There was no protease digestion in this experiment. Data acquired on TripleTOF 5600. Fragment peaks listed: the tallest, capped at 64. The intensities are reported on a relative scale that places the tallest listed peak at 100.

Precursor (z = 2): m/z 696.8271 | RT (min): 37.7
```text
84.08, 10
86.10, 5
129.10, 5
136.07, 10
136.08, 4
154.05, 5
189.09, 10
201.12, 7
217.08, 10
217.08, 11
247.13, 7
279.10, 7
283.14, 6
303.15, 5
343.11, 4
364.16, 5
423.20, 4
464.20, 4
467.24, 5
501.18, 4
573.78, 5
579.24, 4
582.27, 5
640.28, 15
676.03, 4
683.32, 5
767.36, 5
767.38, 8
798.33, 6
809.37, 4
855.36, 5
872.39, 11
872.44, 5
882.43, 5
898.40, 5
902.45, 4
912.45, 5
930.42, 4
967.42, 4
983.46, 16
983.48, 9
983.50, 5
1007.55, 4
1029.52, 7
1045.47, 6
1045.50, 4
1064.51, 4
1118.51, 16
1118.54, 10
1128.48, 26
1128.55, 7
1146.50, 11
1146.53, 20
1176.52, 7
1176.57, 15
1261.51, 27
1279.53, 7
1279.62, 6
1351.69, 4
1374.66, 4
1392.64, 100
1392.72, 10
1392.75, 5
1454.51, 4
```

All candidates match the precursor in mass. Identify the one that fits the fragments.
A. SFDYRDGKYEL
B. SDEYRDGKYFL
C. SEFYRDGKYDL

Answer: C, SEFYRDGKYDL.

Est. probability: 99%
Fragment annotation: immonium L/I (86.10), immonium Y (136.07), a2 (189.09), b2 (217.08), y2 (247.13), FYR internal (467.24), b5 (683.32), b6 (798.33), b7 (855.36), b8 (983.46), y8 (1029.52), b9 (1146.53), y9 (1176.57), precursor (1392.64)